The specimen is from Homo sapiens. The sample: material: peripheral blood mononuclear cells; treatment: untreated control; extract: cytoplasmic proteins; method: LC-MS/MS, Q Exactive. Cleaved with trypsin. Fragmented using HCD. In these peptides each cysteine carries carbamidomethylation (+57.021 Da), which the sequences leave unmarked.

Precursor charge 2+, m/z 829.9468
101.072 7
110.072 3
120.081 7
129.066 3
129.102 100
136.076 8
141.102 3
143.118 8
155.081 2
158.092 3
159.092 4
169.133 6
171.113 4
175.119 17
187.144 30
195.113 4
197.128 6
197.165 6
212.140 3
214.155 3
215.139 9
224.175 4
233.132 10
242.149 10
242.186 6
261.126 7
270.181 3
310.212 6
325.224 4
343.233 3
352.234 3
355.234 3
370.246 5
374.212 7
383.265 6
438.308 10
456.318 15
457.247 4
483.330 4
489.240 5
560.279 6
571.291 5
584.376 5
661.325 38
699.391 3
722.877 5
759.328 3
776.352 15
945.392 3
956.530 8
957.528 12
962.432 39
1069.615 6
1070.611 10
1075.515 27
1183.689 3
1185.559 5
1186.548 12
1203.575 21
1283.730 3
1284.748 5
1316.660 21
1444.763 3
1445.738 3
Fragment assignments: 175.119 y1 | 489.240 y4 | 560.279 y5 | 661.325 y6 | 776.352 y7 | 962.432 y8 | 1075.515 y9 | 1203.575 y10 | 1316.660 y11 | 1444.763 y12 | 722.877 y12++ | 215.139 b2 | 343.233 b3 | 456.318 b4 | 584.376 b5 | 158.092 y1-NH3 | 759.328 y7-NH3 | 1185.559 y10-H2O | 1186.548 y10-NH3 | 197.128 b2-H2O | 325.224 b3-H2O | 438.308 b4-H2O | 187.144 a2 | 129.066 internal-AG | 214.155 internal-LQ-CO | 242.149 internal-LQ | 242.186 internal-IK | 355.234 internal-LQI | 370.246 internal-KLQ | 483.330 internal-IKLQ | 101.072 imm. Q | 159.092 imm. W
Leading candidate: TIKLQIWDTAGQER, probability 0.99
Mods: none | Molecular formula: C73H119N21O23 | Monoisotopic mass: 1657.8788 Da | Mass error: +0.2 ppm | Order not shown by the fragments: T1-I2, G11-E13